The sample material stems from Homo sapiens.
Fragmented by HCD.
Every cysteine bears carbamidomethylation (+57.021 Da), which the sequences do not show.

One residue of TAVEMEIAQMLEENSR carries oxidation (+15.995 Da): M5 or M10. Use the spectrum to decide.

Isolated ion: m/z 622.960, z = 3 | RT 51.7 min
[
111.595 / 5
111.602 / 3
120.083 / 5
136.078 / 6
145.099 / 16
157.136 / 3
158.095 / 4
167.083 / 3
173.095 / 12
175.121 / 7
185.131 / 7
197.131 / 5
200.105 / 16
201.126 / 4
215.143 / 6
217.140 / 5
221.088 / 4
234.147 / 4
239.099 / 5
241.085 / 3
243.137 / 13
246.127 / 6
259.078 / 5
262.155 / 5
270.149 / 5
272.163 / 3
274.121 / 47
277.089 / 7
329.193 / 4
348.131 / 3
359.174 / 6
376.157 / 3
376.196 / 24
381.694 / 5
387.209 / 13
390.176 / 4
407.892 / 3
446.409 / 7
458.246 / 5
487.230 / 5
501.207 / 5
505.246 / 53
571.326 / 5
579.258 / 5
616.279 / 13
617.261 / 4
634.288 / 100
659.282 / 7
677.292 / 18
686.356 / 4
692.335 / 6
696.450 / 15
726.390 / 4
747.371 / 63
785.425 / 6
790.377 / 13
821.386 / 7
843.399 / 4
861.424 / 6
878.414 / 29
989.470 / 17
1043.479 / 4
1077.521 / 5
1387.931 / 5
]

The modification sits at M5, so the peptide is TAVEM[Oxidation]EIAQMLEENSR. Looking at b6 at 677.292, y7 at 878.414 and b9 at 989.470, the match is with M5, not with M10.

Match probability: 99%
Peak assignments: 145.099 a2; 157.136 int IA-CO; 158.095 y1-NH3; 173.095 b2; 175.121 y1; 185.131 int IA; 200.105 int AQ; 215.143 int EI-CO; 243.137 int EI; 259.078 int EM[Oxidation]-H2O; 262.155 y2; 272.163 b3; 277.089 int EM[Oxidation]; 359.174 y3-NH3; 376.157 int VEM[Oxidation]; 376.196 y3; 390.176 int M[Oxidation]EI; 487.230 y4-H2O; 505.246 y4; 616.279 y5-H2O; 617.261 y5-NH3; 634.288 y5; 659.282 b6-H2O; 677.292 b6; 747.371 y6; 790.377 b7; 843.399 b8-H2O; 861.424 b8; 878.414 y7; 989.470 b9; 1077.521 y9